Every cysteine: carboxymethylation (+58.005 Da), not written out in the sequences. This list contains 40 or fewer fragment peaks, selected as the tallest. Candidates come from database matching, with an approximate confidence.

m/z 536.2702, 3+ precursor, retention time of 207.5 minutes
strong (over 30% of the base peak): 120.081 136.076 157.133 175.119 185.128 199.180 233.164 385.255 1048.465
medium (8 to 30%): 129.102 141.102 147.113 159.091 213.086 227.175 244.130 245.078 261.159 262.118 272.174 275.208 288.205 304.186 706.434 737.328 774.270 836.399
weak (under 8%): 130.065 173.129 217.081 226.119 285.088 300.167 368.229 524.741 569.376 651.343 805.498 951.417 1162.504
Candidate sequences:
1. LALFNPDVCWDKK | 0.99
Modified residues: only the fixed ones
Monoisotopic mass: 1605.7861 Da
Mass error: +1.7 ppm
Bond coverage: 8 of 12
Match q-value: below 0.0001
Precursor neutral mass: 1605.789 Da
Stretches of unproven order: L1-A2, L3-F4, C9-D11
Identified fragments:
m/z 120.081: F immonium
m/z 129.102: y1-H2O+
m/z 147.113: y1+
m/z 157.133: a2+
m/z 159.091: W immonium
m/z 185.128: b2+
m/z 213.086: internal PD
m/z 233.164: internal LF-CO
m/z 244.130: internal DK
m/z 261.159: internal LF
m/z 262.118: internal FN
m/z 275.208: y2+
m/z 524.741: y8++
m/z 737.328: y5+
m/z 774.270: internal PDVCWD
m/z 836.399: y6+
m/z 951.417: y7+
m/z 1048.465: y8+
m/z 1162.504: y9+

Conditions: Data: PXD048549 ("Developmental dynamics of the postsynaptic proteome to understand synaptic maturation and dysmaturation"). Species listed for the study: Callithrix jacchus and Mus musculus. The digesting enzyme was trypsin. Setup: Q Exactive HF-X, HCD.